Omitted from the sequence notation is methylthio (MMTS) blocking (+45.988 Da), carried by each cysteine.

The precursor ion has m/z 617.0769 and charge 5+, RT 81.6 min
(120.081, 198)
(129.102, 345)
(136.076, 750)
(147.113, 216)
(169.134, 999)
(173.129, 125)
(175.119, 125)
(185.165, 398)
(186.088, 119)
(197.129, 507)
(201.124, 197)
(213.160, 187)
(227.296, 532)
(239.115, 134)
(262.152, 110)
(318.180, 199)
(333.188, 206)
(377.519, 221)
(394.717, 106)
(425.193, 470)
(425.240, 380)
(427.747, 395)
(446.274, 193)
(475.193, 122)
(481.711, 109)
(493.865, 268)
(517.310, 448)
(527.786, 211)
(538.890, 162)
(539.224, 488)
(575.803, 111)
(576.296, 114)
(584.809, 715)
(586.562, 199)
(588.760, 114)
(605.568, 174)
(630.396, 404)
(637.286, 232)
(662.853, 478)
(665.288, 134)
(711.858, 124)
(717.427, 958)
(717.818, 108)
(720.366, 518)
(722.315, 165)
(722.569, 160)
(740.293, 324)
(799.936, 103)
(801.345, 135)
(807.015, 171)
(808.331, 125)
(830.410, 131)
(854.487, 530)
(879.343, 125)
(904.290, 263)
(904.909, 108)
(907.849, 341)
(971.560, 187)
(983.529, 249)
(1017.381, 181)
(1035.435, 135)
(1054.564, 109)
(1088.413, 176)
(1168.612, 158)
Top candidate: PVLDTHGWDHDCGYDGVNAEHSLALASR
Confidence: almost certain, 99%
Formula: C131H193N39O44S2; Calculated monoisotopic mass: 3080.3505 Da; Matched intensity: 73%; Bond coverage: 20 of 27; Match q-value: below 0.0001; Measured neutral mass: 3080.348 Da; Stretches of unproven order: P1-V2, L3-D4, T5-H6, W8-D11, Y14-D15
Interpreted peaks:
mz,ion
175.119,y1
262.152,y2
333.188,y3
446.274,y4
517.310,y5
630.396,y6
717.427,y7
854.487,y8
427.747,y8^2+
983.529,y9
1054.564,y10
527.786,y10^2+
1168.612,y11
584.809,y11^2+
662.853,y13^2+
830.410,y16^2+
904.909,y17^2+
807.015,y22^3+
197.129,b2
425.240,b4
720.366,b7
637.286,b11^2+
425.193,b11^3+
740.293,b13^2+
493.865,b13^3+
879.343,b15^2+
586.562,b15^3+
907.849,b16^2+
605.568,b16^3+
575.803,y11-18^2+
576.296,y11-17^2+
711.858,y14-17^2+
169.134,a2
173.129,int. SL-28
185.165,int. VL-28
186.088,int. NA
201.124,int. SL
213.160,int. VL
239.115,int. TH
136.076,imm Y

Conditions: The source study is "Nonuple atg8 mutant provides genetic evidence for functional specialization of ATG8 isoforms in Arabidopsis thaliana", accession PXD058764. Organism: Arabidopsis thaliana. Recorded for this sample: strain: Col-0; material: seedlings, 7-day-old; extract: streptavidin pull-down of biotinylated proteins, on-bead trypsin digest. Cleaved with trypsin. Tandem mass spectra were obtained on Orbitrap Exploris 480 by means of HCD fragmentation.